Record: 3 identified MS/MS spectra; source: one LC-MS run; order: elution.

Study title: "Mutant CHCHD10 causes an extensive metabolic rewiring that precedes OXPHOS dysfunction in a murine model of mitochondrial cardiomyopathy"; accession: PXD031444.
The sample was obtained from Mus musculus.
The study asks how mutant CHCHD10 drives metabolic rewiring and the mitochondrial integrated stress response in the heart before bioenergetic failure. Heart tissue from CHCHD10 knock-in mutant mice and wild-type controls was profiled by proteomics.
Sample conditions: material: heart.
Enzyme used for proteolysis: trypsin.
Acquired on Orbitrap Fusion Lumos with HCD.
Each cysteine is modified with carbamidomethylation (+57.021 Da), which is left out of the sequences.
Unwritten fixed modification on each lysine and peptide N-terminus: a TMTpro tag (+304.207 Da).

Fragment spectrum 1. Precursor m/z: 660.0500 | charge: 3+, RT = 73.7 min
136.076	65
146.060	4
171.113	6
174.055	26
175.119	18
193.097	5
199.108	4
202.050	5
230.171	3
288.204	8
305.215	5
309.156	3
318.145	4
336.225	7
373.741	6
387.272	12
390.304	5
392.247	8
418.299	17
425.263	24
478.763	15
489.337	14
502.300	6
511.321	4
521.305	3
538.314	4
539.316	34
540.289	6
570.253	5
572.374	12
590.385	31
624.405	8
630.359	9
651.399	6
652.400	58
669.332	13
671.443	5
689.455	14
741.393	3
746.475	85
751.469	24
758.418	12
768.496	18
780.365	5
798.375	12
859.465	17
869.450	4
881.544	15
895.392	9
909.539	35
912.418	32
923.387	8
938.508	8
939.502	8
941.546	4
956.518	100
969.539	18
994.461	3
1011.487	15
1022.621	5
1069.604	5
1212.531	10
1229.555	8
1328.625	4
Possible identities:
1. IATVGYLPTQQDVLR (99%)
Matched peaks:
ion	m/z
y1	175.119
y2	288.204
y3	387.272
y4	502.300
y5	630.359
y6	758.418
y7	859.465
y8	956.518
y8++	478.763
y9	1069.604
b1	418.299
b2	489.337
b3	590.385
b4	689.455
b5	746.475
b6	909.539
b7	1022.621
y6-NH3	741.393
y8-H2O	938.508
b3-H2O	572.374
b4-H2O	671.443
a1	390.304
a6	881.544
int(PT-CO)	171.113
int(PT)	199.108
int(PTQQD)	570.253
imm Y	136.076
cleaved tag	305.215

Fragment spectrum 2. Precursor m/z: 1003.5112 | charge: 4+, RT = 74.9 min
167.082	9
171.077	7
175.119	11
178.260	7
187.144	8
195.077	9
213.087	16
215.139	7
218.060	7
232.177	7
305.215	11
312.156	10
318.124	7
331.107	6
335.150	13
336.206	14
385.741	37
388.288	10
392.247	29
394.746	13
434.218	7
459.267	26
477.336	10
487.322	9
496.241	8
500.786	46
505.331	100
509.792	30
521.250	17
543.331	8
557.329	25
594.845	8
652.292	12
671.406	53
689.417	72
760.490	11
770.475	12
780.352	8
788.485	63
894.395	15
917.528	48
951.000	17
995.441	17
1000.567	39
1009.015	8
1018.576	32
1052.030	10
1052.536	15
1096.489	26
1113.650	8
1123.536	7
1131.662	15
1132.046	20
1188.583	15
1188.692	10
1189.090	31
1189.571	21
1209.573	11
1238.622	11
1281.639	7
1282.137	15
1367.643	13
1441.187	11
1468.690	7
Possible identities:
1. SLPSVETLGCTSVICSDKTGTLTTNQMSVCR (99%)
Matched peaks:
ion	m/z
y1	175.119
y2	335.150
y3	434.218
y4	521.250
y5	652.292
y6	780.352
y7	894.395
y8	995.441
y9	1096.489
y10	1209.573
y12	1367.643
y13	1468.690
y14++	951.000
y16++	1052.030
y17++	1132.046
y18++	1188.583
y20++	1281.639
b1	392.247
b2	505.331
b4	689.417
b5	788.485
b6	917.528
b7	1018.576
b8	1131.662
b9	1188.692
y2-NH3	318.124
y17-NH3++	1123.536
b2-H2O	487.322
b4-H2O	671.406
b5-H2O	770.475
b7-H2O	1000.567
b8-H2O	1113.650
a2	477.336
a5	760.490
int(TL-CO)	187.144
int(TL)	215.139
int(GC)	218.060
cleaved tag	305.215
y16++ iso1	1052.536
y18++ iso1	1189.090
y20++ iso1	1282.137

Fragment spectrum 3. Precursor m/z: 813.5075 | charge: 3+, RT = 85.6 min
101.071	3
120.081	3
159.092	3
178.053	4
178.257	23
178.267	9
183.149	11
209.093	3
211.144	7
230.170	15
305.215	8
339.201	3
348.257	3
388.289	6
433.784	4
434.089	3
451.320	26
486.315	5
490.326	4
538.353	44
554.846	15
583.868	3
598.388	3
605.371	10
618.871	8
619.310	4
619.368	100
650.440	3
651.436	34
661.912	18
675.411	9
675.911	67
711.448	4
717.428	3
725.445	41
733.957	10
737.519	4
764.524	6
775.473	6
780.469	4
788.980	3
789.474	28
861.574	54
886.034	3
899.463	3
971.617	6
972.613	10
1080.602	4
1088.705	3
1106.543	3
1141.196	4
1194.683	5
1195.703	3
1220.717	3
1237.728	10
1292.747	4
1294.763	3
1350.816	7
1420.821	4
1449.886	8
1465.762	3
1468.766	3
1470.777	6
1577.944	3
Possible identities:
1. KELEEIVQPIISK (99%)
Matched peaks:
ion	m/z
y1	451.320
y2	538.353
y3	651.436
y4	764.524
y5	861.574
y7	1088.705
b1	737.519
b2++	433.784
b3++	490.326
b4++	554.846
b5	1237.728
b5++	619.368
b6	1350.816
b6++	675.911
b7	1449.886
b7++	725.445
b8	1577.944
b8++	789.474
y6-H2O	971.617
y6-NH3	972.613
y6-H2O++	486.315
b8-H2O++	780.469
b10-NH3++	886.034
int(PI-CO)	183.149
int(PI)	211.144
int(QPI)	339.201
imm Q	101.071
cleaved tag	305.215